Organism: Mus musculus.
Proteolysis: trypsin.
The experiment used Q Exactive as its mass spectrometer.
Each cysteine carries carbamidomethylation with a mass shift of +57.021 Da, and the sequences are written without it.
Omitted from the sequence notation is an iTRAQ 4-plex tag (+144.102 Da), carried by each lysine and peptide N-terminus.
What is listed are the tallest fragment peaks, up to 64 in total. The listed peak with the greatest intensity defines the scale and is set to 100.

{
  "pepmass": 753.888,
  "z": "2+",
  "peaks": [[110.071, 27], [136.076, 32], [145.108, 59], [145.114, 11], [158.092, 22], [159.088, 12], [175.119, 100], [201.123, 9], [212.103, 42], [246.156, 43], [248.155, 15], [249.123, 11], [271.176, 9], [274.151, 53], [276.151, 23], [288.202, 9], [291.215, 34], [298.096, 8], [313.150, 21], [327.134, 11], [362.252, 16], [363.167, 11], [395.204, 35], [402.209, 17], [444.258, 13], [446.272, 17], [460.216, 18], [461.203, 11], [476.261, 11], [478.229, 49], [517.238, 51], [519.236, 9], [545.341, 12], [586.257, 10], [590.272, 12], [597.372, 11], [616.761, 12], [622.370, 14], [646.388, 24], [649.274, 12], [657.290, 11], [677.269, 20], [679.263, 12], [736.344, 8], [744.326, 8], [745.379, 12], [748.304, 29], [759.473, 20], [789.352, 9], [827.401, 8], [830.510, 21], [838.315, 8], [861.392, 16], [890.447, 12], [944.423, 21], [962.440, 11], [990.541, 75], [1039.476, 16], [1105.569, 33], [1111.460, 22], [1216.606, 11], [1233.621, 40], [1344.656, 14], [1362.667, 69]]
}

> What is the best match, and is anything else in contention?
* EQDCALTVASLR (confidence 0.99)

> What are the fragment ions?
175.12 [y1], 990.54 [y9], 145.11 [cleaved tag], 274.15 [b1], 517.24 [b3], 246.16 [a1], 1233.62 [y11], 1105.57 [y10], 748.30 [b5], 646.39 [y6], 158.09 [y1-NH3], 944.42 [b7-H2O], 830.51 [y8], 677.27 [b4], 759.47 [y7], 402.21 [b2], 446.27 [y4], 861.39 [b6], 745.38 [precursor-NH3^2+], 649.27 [a4], 545.34 [y5], 962.44 [b7], 1216.61 [y11-NH3], 288.20 [y2], 201.12 [int(TV)], 271.18 [y2-NH3]

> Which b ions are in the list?
b1, b2, b3, b4, b5, b6 and b7.

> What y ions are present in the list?
y1, y2, y4, y5, y6, y7, y8, y9, y10 and y11.

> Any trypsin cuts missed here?
No site was missed.

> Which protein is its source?
Deubiquitinase OTUD6B (Otud6b, Q8K2H2), residues 170 to 181.